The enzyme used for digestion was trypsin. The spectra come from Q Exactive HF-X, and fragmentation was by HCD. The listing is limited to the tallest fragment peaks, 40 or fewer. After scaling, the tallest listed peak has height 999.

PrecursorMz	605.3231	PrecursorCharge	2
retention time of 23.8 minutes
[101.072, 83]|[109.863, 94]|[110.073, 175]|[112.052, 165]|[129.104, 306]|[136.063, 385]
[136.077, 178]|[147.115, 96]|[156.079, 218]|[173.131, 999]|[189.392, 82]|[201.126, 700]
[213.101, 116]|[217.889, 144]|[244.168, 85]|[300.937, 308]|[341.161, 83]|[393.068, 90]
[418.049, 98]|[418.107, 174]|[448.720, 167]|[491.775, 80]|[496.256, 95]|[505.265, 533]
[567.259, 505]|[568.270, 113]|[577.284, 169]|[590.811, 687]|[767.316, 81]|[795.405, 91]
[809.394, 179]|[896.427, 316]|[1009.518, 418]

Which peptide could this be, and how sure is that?
TVLSNKPEQGH 99%

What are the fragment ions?
173.131 -> a2; 201.126 -> b2; 505.265 -> y9++; 567.259 -> y5; 1009.518 -> y9; 896.427 -> y8; 156.079 -> y1; 809.394 -> y7; 110.073 -> imm. H; 448.720 -> y8++; 213.101 -> y2; 496.256 -> y9-H2O++; 341.161 -> y3; 101.072 -> imm. Q

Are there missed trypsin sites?
No.

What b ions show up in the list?
b2.